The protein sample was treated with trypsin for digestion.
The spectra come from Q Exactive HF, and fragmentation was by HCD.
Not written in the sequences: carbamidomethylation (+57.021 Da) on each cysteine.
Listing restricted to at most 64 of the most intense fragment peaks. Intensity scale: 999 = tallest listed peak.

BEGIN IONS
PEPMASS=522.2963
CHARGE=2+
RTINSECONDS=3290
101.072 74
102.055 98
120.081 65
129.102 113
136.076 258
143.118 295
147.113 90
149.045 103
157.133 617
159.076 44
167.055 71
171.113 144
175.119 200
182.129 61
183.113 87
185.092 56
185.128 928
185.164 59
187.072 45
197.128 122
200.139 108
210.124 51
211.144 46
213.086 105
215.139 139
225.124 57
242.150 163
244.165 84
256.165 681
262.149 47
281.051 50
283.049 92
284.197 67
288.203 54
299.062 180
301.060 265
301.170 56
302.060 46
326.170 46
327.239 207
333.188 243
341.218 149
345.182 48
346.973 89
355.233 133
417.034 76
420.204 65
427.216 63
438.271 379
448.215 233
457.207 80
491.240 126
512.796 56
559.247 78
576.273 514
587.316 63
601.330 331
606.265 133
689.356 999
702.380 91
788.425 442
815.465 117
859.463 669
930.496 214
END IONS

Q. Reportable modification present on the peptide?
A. No, there is none to report.

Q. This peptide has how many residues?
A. Residues: 10.

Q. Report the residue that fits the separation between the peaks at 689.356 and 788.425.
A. Spacing 99.069 -> valine (V), residue mass 99.068.

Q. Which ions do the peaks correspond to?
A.
m/z 175.119: y1 +R
m/z 262.149: y2 +S
m/z 333.188: y3 +A
m/z 448.215: y4 +D
m/z 576.273: y5 +Q
m/z 689.356: y6 +L
m/z 345.182: y6++
m/z 788.425: y7 +V
m/z 859.463: y8 +A
m/z 930.496: y9 +A
m/z 185.128: b2 +LA
m/z 256.165: b3 +A
m/z 355.233: b4 +V
m/z 559.247: y5-NH3
m/z 157.133: a2
m/z 327.239: a4
m/z 143.118: AV-CO internal
m/z 159.076: AS internal
m/z 171.113: AV internal
m/z 187.072: DA internal
m/z 242.150: LQ internal
m/z 284.197: AVL internal
m/z 341.218: VLQ internal
m/z 101.072: immonium Q

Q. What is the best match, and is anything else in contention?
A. LAAVLQDASR (0.99)

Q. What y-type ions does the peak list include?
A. y1, y2, y3, y4, y5, y6, y7, y8 and y9.

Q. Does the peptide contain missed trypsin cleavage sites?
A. No missed cleavages.

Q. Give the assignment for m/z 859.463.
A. At m/z 859.463: y8, corresponding to the last 8 residues (AVLQDASR), charge 1+.

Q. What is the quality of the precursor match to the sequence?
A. Theoretical m/z = 522.2958, thus error = +0.9 ppm.